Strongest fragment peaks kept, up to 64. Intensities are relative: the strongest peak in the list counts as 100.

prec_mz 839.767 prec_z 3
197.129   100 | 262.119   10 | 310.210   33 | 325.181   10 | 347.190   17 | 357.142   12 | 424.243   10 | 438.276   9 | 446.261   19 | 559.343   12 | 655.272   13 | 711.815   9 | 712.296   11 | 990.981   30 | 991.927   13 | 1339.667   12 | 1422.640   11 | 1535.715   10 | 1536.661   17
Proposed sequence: AGVPVIPGSDGEVHNSEEALIVAEK (high, 90%)
Formula: C109H177N29O39
Monoisotopic mass: 2516.2758 Da
Matched intensity: 40%
Bonds covered: 6 of 24
From protein: Biotin carboxylase (accC, A0A0H2UNK1)
Taxon: Streptococcus pneumoniae
Residues whose order the peaks leave open: A1-P4, V5-I6, P7-V13, H14-L20, A23-K25
Assignments:
347.190 y3
446.261 y4
559.343 y5
1339.667 y12
990.981 y19^2+
325.181 b4
310.210 internal PVI
357.142 internal PGSD

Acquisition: Biological source: Streptococcus pneumoniae TIGR4. Sample conditions: strain: TIGR4; material: purified 70S ribosome; extract: in-gel trypsin digest, three gel slices. Proteolytic enzyme: trypsin. Instrument for these spectra: Q Exactive HF.